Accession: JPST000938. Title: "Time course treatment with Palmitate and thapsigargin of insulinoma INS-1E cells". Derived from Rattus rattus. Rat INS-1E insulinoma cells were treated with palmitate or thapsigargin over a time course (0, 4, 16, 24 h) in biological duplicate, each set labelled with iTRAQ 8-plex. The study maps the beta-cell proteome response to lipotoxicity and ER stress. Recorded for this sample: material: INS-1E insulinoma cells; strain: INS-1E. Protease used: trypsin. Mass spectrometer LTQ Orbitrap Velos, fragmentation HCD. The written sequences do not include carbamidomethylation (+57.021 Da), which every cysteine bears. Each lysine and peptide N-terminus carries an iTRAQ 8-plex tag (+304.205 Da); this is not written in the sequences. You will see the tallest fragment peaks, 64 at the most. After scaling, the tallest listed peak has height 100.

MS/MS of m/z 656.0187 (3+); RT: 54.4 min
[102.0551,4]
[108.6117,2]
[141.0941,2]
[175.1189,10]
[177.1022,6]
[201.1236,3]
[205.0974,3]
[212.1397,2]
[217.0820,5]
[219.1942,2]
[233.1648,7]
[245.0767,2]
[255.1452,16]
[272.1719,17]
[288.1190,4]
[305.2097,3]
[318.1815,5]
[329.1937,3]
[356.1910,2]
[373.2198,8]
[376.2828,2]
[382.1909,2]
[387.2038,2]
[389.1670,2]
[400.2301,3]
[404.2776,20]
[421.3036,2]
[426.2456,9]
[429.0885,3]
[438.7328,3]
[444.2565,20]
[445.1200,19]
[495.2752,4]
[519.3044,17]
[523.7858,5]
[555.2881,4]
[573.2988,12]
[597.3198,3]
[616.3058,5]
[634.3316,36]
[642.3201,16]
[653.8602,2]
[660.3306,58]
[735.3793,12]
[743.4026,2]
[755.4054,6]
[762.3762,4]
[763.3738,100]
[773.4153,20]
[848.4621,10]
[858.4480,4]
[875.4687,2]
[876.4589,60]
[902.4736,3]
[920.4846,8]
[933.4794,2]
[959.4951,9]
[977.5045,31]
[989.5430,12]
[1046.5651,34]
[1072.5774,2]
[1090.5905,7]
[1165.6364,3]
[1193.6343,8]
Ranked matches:
1. VDDEILGFISEATPR, very high, 99%
Precursor mass error: -1.0 ppm
Order not shown by the fragments: none
Assigned peaks:
mz,ion
175.1189,y1+
272.1719,y2+
373.2198,y3+
444.2565,y4+
573.2988,y5+
660.3306,y6+
773.4153,y7+
920.4846,y8+
977.5045,y9+
1090.5905,y10+
404.2776,b1+
519.3044,b2+
634.3316,b3+
763.3738,b4+
876.4589,b5+
989.5430,b6+
1046.5651,b7+
1193.6343,b8+
255.1452,y2-NH3+
356.1910,y3-NH3+
426.2456,y4-H2O+
555.2881,y5-H2O+
642.3201,y6-H2O+
755.4054,y7-H2O+
902.4736,y8-H2O+
959.4951,y9-H2O+
1072.5774,y10-H2O+
858.4480,b5-H2O+
376.2828,a1+
735.3793,a4+
848.4621,a5+
1165.6364,a8+
177.1022,internal GF-CO
201.1236,internal IS
205.0974,internal GF
217.0820,internal SE
245.0767,internal DE
288.1190,internal SEA
318.1815,internal LGF
389.1670,internal SEAT
102.0551,immonium E
305.2097,whole tag